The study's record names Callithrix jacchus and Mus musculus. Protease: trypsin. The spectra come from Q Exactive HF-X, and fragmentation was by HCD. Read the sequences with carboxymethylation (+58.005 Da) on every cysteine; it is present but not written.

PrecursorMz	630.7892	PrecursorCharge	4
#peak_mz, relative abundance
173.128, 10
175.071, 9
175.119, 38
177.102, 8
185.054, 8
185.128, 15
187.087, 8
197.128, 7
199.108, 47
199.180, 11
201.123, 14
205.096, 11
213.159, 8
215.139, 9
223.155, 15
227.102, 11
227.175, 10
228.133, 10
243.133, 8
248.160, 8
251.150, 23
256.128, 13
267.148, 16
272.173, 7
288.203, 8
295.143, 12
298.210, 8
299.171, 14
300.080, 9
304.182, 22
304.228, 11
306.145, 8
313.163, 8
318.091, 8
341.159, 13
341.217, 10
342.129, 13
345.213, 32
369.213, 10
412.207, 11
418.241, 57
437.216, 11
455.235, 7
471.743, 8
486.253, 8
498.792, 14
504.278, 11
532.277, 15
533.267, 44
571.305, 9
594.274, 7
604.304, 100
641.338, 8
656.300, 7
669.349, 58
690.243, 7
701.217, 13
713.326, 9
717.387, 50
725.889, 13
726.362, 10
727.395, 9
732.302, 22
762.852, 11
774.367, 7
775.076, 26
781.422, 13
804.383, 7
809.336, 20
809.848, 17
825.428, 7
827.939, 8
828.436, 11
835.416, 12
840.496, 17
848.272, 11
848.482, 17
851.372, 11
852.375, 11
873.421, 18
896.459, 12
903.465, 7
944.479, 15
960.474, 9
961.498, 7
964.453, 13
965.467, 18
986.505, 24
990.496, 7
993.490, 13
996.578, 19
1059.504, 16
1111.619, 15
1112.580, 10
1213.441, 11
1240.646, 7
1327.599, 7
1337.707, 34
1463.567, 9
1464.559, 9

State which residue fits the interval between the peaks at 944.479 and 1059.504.
The observed gap, 115.025, agrees with the residue mass of aspartate (D), 115.027.

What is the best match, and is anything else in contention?
HLAWHEGLDQCDPGWLADGSVR [99%]

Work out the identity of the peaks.
175.119  y1+
223.155  a2+
251.150  b2+
341.159  internal PGW
418.241  y4+
437.216  internal HEGL
471.743  y9-H2O++
533.267  y5+
604.304  y6+
717.387  y7+
732.302  b12++
774.367  b6+
809.336  b14++
903.465  y8+
944.479  b8+
1059.504  b9+